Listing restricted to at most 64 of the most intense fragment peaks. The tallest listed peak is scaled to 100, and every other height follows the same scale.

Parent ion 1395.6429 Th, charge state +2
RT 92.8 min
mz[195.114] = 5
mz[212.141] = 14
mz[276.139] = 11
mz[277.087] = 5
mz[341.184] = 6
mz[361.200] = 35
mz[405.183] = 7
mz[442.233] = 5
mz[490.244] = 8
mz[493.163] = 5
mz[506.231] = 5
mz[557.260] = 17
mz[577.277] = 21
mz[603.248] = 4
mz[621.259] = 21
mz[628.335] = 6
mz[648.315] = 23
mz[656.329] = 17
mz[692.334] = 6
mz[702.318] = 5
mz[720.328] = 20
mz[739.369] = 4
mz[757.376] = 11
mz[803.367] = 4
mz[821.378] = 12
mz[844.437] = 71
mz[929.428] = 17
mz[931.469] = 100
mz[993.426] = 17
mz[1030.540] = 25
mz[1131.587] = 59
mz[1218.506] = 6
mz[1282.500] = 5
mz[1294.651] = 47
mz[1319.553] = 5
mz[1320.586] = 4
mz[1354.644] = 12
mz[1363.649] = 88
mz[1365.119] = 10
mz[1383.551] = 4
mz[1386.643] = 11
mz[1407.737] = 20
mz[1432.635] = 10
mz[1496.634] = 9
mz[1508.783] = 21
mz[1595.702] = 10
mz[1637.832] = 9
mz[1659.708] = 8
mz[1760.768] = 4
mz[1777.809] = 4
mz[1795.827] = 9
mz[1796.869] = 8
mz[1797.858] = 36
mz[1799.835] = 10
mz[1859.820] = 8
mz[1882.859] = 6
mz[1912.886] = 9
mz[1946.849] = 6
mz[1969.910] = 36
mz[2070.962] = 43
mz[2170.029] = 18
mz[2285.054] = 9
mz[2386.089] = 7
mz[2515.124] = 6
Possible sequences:
  KM(ox)ETDVTGDC(cam)ETLYTVSPVASEWR: 99%
Theoretical neutral mass: 2789.2524 Da; Intensity explained: 93%; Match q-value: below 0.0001; Precursor neutral mass: 2789.271 Da
Interpreted peaks: 931.469 y8; 1363.649 parent-CH4SO++; 844.437 y7; 1131.587 y10; 1294.651 y11; 2070.962 y18; 1969.910 y17; 1797.858 y15; 361.200 y2; 1030.540 y9; 648.315 y5; 1508.783 y13; 621.259 b5; 577.277 y4; 1407.737 y12; 720.328 b6; 2170.029 y19; 993.426 b9; 656.329 b6-CH4SO; 557.260 b5-CH4SO; 929.428 b9-CH4SO; 212.141 b2-CH4SO; 821.378 b7; 757.376 b7-CH4SO; 276.139 b2; 1386.643 parent-H2O++; 1595.702 b14-CH4SO; 1432.635 b13-CH4SO; 1912.886 y16; 1795.827 b16-CH4SO; 1637.832 y14; 1496.634 b13; 2285.054 y20; 1659.708 b14; 1859.820 b16; 490.244 y3; 2386.089 y21; 405.183 b3; 341.184 b3-CH4SO; 1882.859 b17-CH4SO; 692.334 a6; 1946.849 b17; 1218.506 b11-CH4SO; 506.231 b4; 493.163 int M(ox)ETD; 277.087 int M(ox)E; 1319.553 b12-CH4SO; 1282.500 b11; 442.233 b4-CH4SO; 702.318 b6-H2O; 803.367 b7-H2O; 603.248 b5-H2O; 1383.551 b12

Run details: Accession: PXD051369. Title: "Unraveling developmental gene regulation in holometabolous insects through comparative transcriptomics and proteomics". Species: Bombyx mori. Recorded for this sample: material: whole animal; time: egg, freshly laid (white); stage: egg. Enzymatic digestion was performed using trypsin. For these measurements the instrument was Orbitrap Exploris 480 and fragmentation was done by HCD.